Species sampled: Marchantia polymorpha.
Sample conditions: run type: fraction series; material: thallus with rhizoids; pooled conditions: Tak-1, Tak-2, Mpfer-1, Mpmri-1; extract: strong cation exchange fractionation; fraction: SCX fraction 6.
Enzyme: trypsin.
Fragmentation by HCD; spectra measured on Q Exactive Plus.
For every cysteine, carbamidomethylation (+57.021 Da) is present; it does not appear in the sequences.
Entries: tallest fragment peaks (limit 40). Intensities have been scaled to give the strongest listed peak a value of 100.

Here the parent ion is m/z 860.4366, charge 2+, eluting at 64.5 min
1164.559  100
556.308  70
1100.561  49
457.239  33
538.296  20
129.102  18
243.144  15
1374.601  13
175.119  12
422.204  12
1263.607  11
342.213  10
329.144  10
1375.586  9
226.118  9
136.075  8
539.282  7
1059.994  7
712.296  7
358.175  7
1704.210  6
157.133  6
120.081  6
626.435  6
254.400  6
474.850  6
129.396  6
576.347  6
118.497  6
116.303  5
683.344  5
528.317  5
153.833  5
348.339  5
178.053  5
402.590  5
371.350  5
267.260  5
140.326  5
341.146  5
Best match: VDNKVPIEITMGEM(+15.99)K - 50%; VDNKVPIEITM(+15.99)GEMK - 35%
The fragments leave the site open.
Protein: NADP-dependent oxidoreductase domain-containing protein (AXG93_2789s1170, A0A176W814)
Organism: Marchantia polymorpha
Precursor neutral mass: 1718.859 Da
Assignments, taking the likeliest candidate:
129.102,y1-H2O
243.144,NK internal
329.144,b3
342.213,NKV internal
457.239,b4
538.296,b5-H2O
539.282,b5-NH3
556.308,b5
712.296,y6
1100.561,y10-CH4SO
1164.559,y10